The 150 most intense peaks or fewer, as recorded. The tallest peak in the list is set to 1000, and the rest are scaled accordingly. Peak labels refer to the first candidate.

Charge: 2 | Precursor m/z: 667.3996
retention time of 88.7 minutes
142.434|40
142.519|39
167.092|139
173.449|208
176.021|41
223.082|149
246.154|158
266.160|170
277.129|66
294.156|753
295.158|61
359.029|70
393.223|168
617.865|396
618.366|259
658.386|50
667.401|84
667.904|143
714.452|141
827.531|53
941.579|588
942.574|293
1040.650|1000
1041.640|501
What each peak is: 246.154 y2, 714.452 y6, 827.531 y7, 941.579 y8, 1040.650 y9, 617.865 y10^2, 294.156 b2, 393.223 b3, 266.160 a2, 658.386 p-H2O^2, 667.401 p^2, 295.158 b2 iso1, 618.366 y10^2 iso1
Putative peptide: VH[Carbamidomethyl]VNLLLIEAR
How sure: 0.45
Also possible: VH[Carbamidomethyl]VNLLLLEAR - 0.45
The I/L forms fit the peaks equally well.
Neutral mass: 1332.785 Da

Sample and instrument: This sample is of Homo sapiens origin. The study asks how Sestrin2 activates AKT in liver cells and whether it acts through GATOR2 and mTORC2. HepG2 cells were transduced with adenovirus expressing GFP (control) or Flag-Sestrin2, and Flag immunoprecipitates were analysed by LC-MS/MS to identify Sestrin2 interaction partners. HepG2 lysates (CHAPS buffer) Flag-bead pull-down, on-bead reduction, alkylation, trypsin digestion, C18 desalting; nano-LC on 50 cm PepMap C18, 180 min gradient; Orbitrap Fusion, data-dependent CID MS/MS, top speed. The sample: strain: HepG2; material: cell lysate; extract: anti-Flag pull-down; time: 24 h after adenovirus. Cleaved with trypsin. Measured on Orbitrap Fusion (HCD).